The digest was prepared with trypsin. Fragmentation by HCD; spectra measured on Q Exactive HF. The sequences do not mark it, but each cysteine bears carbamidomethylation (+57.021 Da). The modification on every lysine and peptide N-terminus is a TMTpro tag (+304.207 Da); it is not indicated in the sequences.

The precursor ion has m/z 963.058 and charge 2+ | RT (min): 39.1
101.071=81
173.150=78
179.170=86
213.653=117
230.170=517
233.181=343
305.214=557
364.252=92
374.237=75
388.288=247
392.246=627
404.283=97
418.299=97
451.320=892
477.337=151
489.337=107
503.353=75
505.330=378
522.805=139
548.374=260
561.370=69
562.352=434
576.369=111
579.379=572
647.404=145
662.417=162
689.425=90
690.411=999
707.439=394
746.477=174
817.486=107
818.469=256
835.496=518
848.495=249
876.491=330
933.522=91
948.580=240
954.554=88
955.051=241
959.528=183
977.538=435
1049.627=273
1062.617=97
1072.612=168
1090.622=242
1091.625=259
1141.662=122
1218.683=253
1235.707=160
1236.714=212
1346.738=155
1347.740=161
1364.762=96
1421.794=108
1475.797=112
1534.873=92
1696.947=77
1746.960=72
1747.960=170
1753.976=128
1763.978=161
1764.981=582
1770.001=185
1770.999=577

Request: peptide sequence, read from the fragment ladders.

Charge 2+ and m/z 963.058 put the neutral mass of the precursor at 1924.101 Da.

The y ladder begins at 19.018 (water plus a proton) and is read from the C-terminus:
y1 451.320: +432.302 = K(+304.21)
y2 579.379: +128.059 = Q
y3 707.439: +128.060 = Q
y4 835.496: +128.057 = Q
y5 948.580: +113.084 = L/I
y6 1049.627: +101.047 = T
y7 1235.707: +186.080 = W
MH+ - last y ion: 689.40 = a stretch that the mass alone does not identify

b series, read from the N-terminus, beginning at a proton (1.007):
b1 392.246: +391.239 = S with the terminal +304.21
b2 505.330: +113.084 = L/I
b3 562.352: +57.022 = G
b4 690.411: +128.059 = Q
b5 876.491: +186.080 = W
b6 977.538: +101.047 = T
b7 1090.622: +113.084 = L/I
b8 1218.683: +128.061 = Q
b9 1346.738: +128.055 = Q
End of the b ladder to MH+ - H2O: 560.36 = possibly K(+304.21) + Q

The peptide assignment is SLGQWTIQQQK, for which the calculated mass is 1924.103 Da. Caveat: nothing in these steps tells L from I.

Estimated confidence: confident, 99%
Identified fragments:
690.41 b4
451.32 y1
392.25 b1
579.38 y2
305.21 whole tag
835.50 y4
977.54 b6
562.35 b3
707.44 y3
505.33 b2
876.49 b5
1049.63 y6
1091.63 b7 M+1
818.47 y4-NH3
1218.68 b8
848.50 a5
1090.62 b7
948.58 y5
1236.71 y7 M+1
959.53 b6-H2O
1072.61 b7-H2O
662.42 a4
1347.74 b9 M+1
1235.71 y7
1346.74 b9
477.34 a2
817.49 y4-H2O
364.25 a1
689.43 y3-H2O
954.55 precursor-NH3²⁺
101.07 Imm-Q
561.37 y2-H2O